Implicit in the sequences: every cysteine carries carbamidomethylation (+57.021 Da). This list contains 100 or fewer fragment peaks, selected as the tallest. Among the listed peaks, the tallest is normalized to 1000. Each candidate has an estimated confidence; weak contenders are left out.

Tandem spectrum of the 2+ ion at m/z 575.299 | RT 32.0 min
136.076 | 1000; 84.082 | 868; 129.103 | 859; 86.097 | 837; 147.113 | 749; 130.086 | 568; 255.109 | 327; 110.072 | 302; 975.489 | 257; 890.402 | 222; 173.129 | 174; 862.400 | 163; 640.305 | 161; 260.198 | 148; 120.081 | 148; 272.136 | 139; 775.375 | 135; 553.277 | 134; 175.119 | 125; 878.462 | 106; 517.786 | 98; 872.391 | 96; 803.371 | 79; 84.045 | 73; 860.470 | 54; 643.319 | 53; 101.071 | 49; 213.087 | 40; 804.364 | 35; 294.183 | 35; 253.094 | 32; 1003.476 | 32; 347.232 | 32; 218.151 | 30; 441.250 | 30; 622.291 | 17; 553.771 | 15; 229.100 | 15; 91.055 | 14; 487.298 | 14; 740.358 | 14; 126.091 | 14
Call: DRPPSSYSLK
Posterior probability: 99%
Other possibilities: -
Mods: none | Intensity explained: 83% | Taxon: Arabidopsis thaliana | Observed mass: 1148.583 Da
Assignments:
147.113 y1
260.198 y2
347.232 y3
878.462 y8
517.786 y9^2
272.136 b2
553.277 b5
640.305 b6
803.371 b7
890.402 b8
1003.476 b9
129.103 y1-H2O
130.086 y1-NH3
255.109 b2-NH3
622.291 b6-H2O
872.391 b8-H2O
775.375 a7
975.489 a9
84.082 imm. K-NH3
86.097 imm. L/I
136.076 imm. Y

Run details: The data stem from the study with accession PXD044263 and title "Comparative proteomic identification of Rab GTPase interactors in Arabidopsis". The sample was sourced from Arabidopsis thaliana. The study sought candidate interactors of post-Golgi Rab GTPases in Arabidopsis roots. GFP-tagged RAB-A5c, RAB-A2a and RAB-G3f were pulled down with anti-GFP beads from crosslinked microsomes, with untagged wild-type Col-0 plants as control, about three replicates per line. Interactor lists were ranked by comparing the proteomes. Proteins were proteolysed with trypsin. The spectra were recorded on Q Exactive.